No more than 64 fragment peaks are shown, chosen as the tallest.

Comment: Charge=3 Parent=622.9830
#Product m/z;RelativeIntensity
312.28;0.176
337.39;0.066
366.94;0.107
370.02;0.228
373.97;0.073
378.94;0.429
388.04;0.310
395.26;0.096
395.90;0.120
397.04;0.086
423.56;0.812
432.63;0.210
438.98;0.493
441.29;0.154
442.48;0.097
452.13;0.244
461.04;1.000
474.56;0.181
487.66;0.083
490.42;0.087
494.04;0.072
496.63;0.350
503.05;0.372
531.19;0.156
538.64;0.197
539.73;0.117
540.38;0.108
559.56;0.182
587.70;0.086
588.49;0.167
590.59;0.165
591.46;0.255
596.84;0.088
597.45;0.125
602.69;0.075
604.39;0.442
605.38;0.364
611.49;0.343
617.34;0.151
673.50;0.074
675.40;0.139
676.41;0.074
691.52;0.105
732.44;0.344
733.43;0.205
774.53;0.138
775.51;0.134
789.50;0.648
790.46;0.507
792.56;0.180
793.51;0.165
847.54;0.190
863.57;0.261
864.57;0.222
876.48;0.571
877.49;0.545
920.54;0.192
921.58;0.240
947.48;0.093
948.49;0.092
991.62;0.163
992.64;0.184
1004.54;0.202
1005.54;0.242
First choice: [TMT6plex]-FLNSTAGASGGAYEHR (confidence 99%)
Monoisotopic mass: 1865.9223 Da
Error: +2.6 ppm
Bond coverage: 12 of 15
Source protein: Heterogeneous nuclear ribonucleoprotein H (HNRNPH1, P31943)
Location: 360-375
Organism: Homo sapiens
Measured neutral mass: 1865.927 Da
Termini: one end was not made by the enzyme
Order not shown by the fragments: F1-L2, N3-S4, H15-R16
Annotated peaks: 312.28 y(2)+, 366.94 y(6)++, 395.26 y(7)++, 438.98 y(8)++, 441.29 y(3)+, 474.56 y(9)++, 490.42 b(2)+, 494.04 y(10)-H2O++, 496.63 b(8)++, 503.05 y(10)++, 538.64 y(11)++, 559.56 b(10)-H2O++, 596.84 b(11)++, 604.39 y(4)+, 617.34 precursor-H2O+++, 673.50 b(4)-H2O+, 675.40 y(5)+, 676.41 y(5)+ isotope, 691.52 b(4)+, 732.44 y(6)+, 733.43 y(6)+ isotope, 774.53 b(5)-H2O+, 789.50 y(7)+, 792.56 b(5)+, 863.57 b(6)+, 876.48 y(8)+, 920.54 b(7)+, 947.48 y(9)+, 991.62 b(8)+, 1004.54 y(10)+

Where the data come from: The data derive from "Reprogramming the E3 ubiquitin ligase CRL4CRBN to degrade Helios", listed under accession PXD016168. Species: Homo sapiens. Recorded for this sample: run type: fraction series; strain: Jurkat; material: cells; health: T-cell acute lymphoblastic leukemia cell line; time: 4 hours; tmt channels: vehicle (DMSO) x3, ALV1 1 µM, ALV2 1 µM; fraction: 19. Cleaved with trypsin. Peptides were fragmented with CID and the spectra were recorded on Orbitrap Fusion Lumos. Expect fragment mass errors of up to 0.5 m/z.